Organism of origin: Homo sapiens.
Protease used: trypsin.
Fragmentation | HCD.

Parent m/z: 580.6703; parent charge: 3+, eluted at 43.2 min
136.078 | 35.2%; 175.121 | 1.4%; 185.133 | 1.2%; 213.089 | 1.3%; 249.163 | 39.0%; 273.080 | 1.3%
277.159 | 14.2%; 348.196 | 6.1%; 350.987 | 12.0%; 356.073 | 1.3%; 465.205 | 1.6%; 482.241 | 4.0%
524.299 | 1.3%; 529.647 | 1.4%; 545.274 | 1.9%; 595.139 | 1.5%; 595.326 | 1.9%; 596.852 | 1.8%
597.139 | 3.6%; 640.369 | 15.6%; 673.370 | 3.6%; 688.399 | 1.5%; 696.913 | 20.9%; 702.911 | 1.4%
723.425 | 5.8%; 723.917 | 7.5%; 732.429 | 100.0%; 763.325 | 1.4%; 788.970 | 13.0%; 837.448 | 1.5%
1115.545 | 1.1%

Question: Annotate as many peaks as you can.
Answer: y1+ +R 175.12; y4+ +GYS 482.24; y5+ +L 595.33; y6+ +K 723.43; y10++ 596.85; y11++ +S 640.37; y12++ +L 696.91; y13++ +A 732.43; y14++ +L 788.97; b2+ +YL 277.16; b3+ +A 348.20; y12-NH3++ 688.40; y13-NH3++ 723.92; a2+ 249.16; int(LA) 185.13; imm. Y 136.08

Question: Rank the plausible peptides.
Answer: {"YLALSARLEKLGYSR": "99%"}

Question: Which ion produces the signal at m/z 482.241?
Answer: The signal at m/z 482.241 corresponds to y4+, namely the last 4 residues (GYSR), charge 1+.

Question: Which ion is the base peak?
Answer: The peak at m/z 732.429 comes from y13++, that is, the last 13 residues (ALSARLEKLGYSR), charge 2+.